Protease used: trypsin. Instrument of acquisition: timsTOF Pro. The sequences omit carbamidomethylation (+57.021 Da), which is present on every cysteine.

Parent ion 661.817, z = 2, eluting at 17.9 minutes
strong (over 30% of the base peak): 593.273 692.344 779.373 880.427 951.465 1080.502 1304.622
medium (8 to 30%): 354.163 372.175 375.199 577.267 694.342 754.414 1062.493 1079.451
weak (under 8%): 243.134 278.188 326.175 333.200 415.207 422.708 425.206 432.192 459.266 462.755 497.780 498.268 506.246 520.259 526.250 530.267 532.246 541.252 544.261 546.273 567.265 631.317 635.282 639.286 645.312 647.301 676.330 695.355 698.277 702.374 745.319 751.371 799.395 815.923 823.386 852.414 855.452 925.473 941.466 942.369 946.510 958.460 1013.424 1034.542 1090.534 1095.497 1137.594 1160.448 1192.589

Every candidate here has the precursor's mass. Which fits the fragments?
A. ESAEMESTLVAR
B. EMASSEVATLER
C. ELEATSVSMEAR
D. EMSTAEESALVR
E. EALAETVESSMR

C (ELEATSVSMEAR).

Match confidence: very strong
Interpreted peaks: b2 at 243.134, b3-H2O at 354.163, b3 at 372.175, y3 at 375.199, b4-H2O at 425.206, y8-NH3^2+ at 432.192, y4 at 506.246, b5-H2O at 526.250, y10-NH3^2+ at 532.246, b5 at 544.261, y5 at 593.273, y6 at 692.344, y7 at 779.373, b8-H2O at 799.395, y8 at 880.427, y9 at 951.465, y10-H2O at 1062.493, y10 at 1080.502